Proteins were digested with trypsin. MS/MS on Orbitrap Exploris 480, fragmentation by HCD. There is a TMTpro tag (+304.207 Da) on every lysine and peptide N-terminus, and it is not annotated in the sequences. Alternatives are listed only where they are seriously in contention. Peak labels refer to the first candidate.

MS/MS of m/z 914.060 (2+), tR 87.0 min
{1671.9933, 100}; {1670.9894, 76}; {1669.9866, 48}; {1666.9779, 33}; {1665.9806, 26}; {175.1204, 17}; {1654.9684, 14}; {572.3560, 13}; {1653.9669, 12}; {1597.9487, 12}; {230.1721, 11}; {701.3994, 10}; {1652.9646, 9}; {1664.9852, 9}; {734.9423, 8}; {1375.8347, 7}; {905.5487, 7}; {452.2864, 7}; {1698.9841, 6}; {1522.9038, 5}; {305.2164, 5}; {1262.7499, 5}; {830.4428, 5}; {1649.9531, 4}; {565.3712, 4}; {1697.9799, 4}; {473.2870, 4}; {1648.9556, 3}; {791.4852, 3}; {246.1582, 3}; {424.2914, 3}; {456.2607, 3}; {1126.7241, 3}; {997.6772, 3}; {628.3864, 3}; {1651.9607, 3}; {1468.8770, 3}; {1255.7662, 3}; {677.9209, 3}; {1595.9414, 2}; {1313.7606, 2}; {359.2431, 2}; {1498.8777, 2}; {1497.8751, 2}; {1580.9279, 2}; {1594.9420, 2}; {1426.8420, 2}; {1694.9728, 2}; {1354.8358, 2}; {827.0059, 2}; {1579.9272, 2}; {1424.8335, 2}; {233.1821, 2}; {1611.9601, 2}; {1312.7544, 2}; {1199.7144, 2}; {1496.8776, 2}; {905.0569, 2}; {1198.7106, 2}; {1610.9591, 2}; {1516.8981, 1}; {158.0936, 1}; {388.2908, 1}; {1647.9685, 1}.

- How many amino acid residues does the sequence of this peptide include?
  Its length is 10 residues.

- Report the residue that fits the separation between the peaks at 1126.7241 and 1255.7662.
  Gap of 129.0421 observed, consistent with residue mass 129.0426 for glutamate (E).

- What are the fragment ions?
  175.1204 -> y1, 572.3560 -> y5, 701.3994 -> y6, 734.9423 -> b7^2, 1375.8347 -> y9, 905.5487 -> precursor-NH3^2, 452.2864 -> b1, 305.2164 -> intact tag, 1262.7499 -> y8, 830.4428 -> y7, 565.3712 -> b2, 473.2870 -> y4, 791.4852 -> b8^2, 246.1582 -> y2, 424.2914 -> a1, 456.2607 -> y4-NH3, 1126.7241 -> b4, 997.6772 -> b3, 628.3864 -> b5^2, 1468.8770 -> b7, 1255.7662 -> b5, 677.9209 -> b6^2, 359.2431 -> y3, 1354.8358 -> b6, 827.0059 -> b9^2, 905.0569 -> precursor-H2O^2, 158.0936 -> y1-NH3

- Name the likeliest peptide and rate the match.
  {"FLKEEVNIAR": "secure"}

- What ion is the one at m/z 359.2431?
  m/z 359.2431 = y3; the last 3 residues (IAR), charge 1+.

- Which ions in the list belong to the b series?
  b1, b2, b3, b4, b5, b6, b7, b8 and b9.

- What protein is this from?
  Neuronal-specific septin-3 (Septin3, Q9Z1S5), residues 153 to 162.

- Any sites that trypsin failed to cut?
  1, on the C-terminal side of K3.